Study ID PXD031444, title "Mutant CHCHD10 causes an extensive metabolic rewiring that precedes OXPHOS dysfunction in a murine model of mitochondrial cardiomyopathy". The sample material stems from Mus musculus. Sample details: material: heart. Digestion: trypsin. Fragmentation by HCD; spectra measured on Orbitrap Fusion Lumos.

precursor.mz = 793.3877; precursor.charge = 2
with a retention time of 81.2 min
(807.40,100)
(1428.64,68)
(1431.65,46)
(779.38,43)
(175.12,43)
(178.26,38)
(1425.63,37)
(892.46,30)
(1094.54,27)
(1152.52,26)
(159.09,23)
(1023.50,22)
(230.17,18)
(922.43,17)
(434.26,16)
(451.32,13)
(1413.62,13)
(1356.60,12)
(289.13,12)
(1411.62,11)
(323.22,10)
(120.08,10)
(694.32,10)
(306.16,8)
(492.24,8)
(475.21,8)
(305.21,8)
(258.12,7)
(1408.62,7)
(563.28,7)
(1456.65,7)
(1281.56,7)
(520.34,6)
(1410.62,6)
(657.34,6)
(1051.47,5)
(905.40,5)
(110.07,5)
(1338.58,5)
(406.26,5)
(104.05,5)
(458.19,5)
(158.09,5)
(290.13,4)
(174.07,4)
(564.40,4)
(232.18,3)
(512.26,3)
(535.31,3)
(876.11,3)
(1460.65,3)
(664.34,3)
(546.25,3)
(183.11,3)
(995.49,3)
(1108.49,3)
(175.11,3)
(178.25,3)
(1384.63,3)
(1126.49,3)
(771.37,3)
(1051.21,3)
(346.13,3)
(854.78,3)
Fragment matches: 104.05 -> imm M, 158.09 -> y1-NH3, 159.09 -> imm W, 175.12 -> y1, 258.12 -> AW internal, 289.13 -> y2-NH3, 305.21 -> cleaved tag, 306.16 -> y2, 346.13 -> TED internal, 406.26 -> a1, 434.26 -> b1, 475.21 -> y3-NH3, 492.24 -> y3, 535.31 -> b2, 546.25 -> y4-NH3, 563.28 -> y4, 664.34 -> b3, 694.32 -> y5, 779.38 -> b4, 807.40 -> y6, 892.46 -> b5, 905.40 -> y7-NH3, 922.43 -> y7, 1023.50 -> b6, 1051.47 -> y8, 1094.54 -> b7, 1152.52 -> y9
Peptide: (+304.21)-ETEDLMAWMR (99%)
PTMs: a TMTpro tag on the N-terminus
Elemental formula: C62[13C]7H109N15[15N]2O21S2
Theoretical neutral mass: 1584.7601 Da
Share of listed intensity explained: 54%
Bonds covered: 9 of 9
Protein: Heat shock protein 75 kDa, mitochondrial (Trap1, Q9CQN1)
Taxon: Mus musculus
Measured neutral mass: 1584.761 Da